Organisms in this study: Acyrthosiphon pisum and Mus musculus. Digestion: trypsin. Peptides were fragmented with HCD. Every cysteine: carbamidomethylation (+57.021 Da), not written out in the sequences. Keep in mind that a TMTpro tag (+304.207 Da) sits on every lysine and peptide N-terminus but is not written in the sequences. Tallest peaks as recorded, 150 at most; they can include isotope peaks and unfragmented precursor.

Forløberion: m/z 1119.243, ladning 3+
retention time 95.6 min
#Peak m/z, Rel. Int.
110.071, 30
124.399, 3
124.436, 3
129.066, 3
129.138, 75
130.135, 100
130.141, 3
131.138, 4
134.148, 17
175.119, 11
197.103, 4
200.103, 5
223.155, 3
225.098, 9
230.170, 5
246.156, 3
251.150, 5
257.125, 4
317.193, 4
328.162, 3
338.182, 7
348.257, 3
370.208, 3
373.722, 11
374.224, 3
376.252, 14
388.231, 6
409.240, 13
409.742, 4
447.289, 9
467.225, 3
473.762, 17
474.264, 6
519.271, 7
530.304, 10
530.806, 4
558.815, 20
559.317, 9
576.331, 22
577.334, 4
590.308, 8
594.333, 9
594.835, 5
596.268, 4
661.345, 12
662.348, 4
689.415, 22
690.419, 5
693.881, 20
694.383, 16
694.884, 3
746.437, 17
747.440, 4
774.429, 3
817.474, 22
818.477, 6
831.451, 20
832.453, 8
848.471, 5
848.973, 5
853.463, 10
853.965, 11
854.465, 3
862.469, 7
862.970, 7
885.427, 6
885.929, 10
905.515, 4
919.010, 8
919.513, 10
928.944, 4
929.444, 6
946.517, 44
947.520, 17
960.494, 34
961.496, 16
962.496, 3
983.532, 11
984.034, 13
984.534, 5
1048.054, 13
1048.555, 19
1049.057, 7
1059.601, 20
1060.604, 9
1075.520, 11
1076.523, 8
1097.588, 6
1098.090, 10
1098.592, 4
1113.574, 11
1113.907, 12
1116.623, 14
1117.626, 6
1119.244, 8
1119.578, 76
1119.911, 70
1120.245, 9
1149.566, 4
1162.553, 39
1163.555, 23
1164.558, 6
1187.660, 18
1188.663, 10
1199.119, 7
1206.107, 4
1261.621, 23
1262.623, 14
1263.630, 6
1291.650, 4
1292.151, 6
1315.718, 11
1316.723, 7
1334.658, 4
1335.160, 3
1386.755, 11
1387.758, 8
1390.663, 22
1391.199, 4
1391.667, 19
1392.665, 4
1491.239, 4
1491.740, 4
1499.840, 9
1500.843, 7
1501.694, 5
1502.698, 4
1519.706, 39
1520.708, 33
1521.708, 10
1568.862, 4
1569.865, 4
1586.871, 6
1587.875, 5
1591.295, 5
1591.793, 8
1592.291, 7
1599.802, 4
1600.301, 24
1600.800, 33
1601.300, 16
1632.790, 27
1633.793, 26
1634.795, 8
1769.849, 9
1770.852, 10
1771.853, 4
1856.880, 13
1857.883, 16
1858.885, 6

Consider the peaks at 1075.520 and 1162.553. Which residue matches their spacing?
The gap equals 87.033 and corresponds to serine (S), which has a residue mass of 87.032.

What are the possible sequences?
AAELGAELGAQAISHLEEVSDEGIAAMAAAR
Confidence in the match: 0.99

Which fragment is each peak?
immonium H = 110.071, int GA = 129.066, reporter ion = 129.138, reporter ion = 130.135, reporter ion = 130.141, reporter ion = 131.138, reporter ion = 134.148, y_1 = 175.119, int SH-CO = 197.103, int AQ = 200.103, int HL-CO = 223.155, int SH = 225.098, y_2 = 246.156, int HL = 251.150, int GAQ = 257.125, y_3 = 317.193, int GAQA = 328.162, int ISH = 338.182, a_1 = 348.257, int LGAQ = 370.208, b_1 = 376.252, y_4 = 388.231, b_2 = 447.289, int SHLE = 467.225, y_5 = 519.271, b_3 = 576.331, b_3 iso1 = 577.334, y_6 = 590.308, y_7 = 661.345, y_7 iso1 = 662.348, b_4 = 689.415, b_4 iso1 = 690.419, b_5 = 746.437, b_5 iso1 = 747.440, y_8 = 774.429, b_6 = 817.474, b_6 iso1 = 818.477, y_9 = 831.451, y_9 iso1 = 832.453, b_15-H2O++ = 853.463, b_15-H2O++ iso1 = 853.965, b_15-H2O++ iso2 = 854.465, b_15++ = 862.469, b_15++ iso1 = 862.970, y_17++ = 885.427, y_17++ iso1 = 885.929, b_16++ = 919.010, b_16++ iso1 = 919.513, y_18++ = 928.944, y_18++ iso1 = 929.444, b_7 = 946.517, b_7 iso1 = 947.520, y_10 = 960.494, y_10 iso1 = 961.496, y_10 iso2 = 962.496, b_17++ = 983.532, b_17++ iso1 = 984.034, b_17++ iso2 = 984.534, b_18++ = 1048.054, b_18++ iso1 = 1048.555, b_18++ iso2 = 1049.057, b_8 = 1059.601, b_8 iso1 = 1060.604, y_11 = 1075.520, y_11 iso1 = 1076.523, b_19++ = 1097.588, b_19++ iso1 = 1098.090, b_19++ iso2 = 1098.592, precursor-NH3+++ = 1113.574, precursor-NH3+++ iso1 = 1113.907, b_9 = 1116.623, b_9 iso1 = 1117.626, precursor+++ = 1119.244, y_12 = 1162.553, y_12 iso1 = 1163.555, y_12 iso2 = 1164.558, b_10 = 1187.660, b_10 iso1 = 1188.663, y_13 = 1261.621, y_13 iso1 = 1262.623, y_13 iso2 = 1263.630, b_23++ = 1291.650, b_23++ iso1 = 1292.151, b_11 = 1315.718, b_11 iso1 = 1316.723, b_12 = 1386.755, b_12 iso1 = 1387.758, y_14 = 1390.663, y_14 iso1 = 1391.667, y_14 iso2 = 1392.665, b_13 = 1499.840, b_13 iso1 = 1500.843, y_15-H2O = 1501.694, y_15-H2O iso1 = 1502.698, y_15 = 1519.706, y_15 iso1 = 1520.708, y_15 iso2 = 1521.708, b_14-H2O = 1568.862, b_14-H2O iso1 = 1569.865, b_14 = 1586.871, b_14 iso1 = 1587.875, b_30++ = 1591.295, b_30++ iso1 = 1591.793, b_30++ iso2 = 1592.291, y_16 = 1632.790, y_16 iso1 = 1633.793, y_16 iso2 = 1634.795, y_17 = 1769.849, y_17 iso1 = 1770.852, y_17 iso2 = 1771.853, y_18 = 1856.880, y_18 iso1 = 1857.883, y_18 iso2 = 1858.885

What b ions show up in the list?
b1, b2, b3, b4, b5, b6, b7, b8, b9, b10, b11, b12, b13, b14, b15, b16, b17, b18, b19, b23 and b30.

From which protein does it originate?
Probable imidazolonepropionase (Amdhd1, Q9DBA8, Mus musculus), residues 269 to 299.

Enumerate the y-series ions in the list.
y1, y2, y3, y4, y5, y6, y7, y8, y9, y10, y11, y12, y13, y14, y15, y16, y17 and y18.

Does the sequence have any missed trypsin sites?
It has none.